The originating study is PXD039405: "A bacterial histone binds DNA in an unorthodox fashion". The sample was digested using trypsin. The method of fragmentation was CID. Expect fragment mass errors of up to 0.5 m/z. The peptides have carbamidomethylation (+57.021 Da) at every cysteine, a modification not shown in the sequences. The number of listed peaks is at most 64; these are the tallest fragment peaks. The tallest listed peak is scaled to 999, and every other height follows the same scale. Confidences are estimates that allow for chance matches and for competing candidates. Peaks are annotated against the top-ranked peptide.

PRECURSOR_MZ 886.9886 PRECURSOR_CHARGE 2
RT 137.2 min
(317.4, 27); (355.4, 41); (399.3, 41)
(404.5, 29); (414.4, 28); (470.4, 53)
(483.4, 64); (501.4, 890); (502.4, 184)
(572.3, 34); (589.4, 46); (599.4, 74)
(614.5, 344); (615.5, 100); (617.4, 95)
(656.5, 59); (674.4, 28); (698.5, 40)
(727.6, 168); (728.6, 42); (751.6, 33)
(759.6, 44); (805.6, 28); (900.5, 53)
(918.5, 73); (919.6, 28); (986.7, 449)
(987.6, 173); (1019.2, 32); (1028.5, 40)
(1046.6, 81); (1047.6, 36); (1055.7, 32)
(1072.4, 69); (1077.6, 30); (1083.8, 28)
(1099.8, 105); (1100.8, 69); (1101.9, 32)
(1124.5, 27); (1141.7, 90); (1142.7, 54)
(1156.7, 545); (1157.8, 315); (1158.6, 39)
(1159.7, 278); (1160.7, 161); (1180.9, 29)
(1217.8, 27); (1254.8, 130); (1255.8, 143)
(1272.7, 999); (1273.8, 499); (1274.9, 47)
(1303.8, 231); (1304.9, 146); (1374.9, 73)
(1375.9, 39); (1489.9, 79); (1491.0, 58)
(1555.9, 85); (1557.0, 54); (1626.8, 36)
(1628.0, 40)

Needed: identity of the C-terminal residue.
Lysine, i.e. K.

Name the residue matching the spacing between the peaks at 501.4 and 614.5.
Here the gap is 113.1, a match for leucine or isoleucine (L/I) with its residue mass of 113.1.

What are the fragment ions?
y3 +VAK (317.4), y4 +S (404.5), y5 +P (501.4), y6 +L (614.5), y7 +L (727.6), y9 +MQ (986.7), y10 +L (1099.8), y11 +G (1156.7), y12 +F (1303.8), y13 +A (1374.9), y14 +D (1489.9), b4 (399.3), b5 +A (470.4), b6 +F (617.4), b7 +G (674.4), b9 +LM (918.5), b10 +Q (1046.6), b11 +L (1159.7), b12 +L (1272.7), b15 +PSV (1555.9), b16 +A (1626.8), y5-H2O (483.4), b6-H2O (599.4), b7-H2O (656.5), b9-H2O (900.5), b10-H2O (1028.5), b11-H2O (1141.7), b12-H2O (1254.8), b12-NH3 (1255.8), a6 (589.4), a8 (759.6), y5 isotope (502.4), y6 isotope (615.5), y7 isotope (728.6), b9 isotope (919.6), y9 isotope (987.6), b10 isotope (1047.6), y10 isotope (1100.8), y11 isotope (1157.8), b11 isotope (1160.7), b12 isotope (1273.8), y12 isotope (1304.9), y13 isotope (1375.9), y14 isotope (1491.0), b15 isotope (1557.0)

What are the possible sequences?
1. SPVDAFGLMQLLPSVAK 99%

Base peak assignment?
Peak m/z 1272.7 -> b12: the first 12 residues (SPVDAFGLMQLL), charge 1+.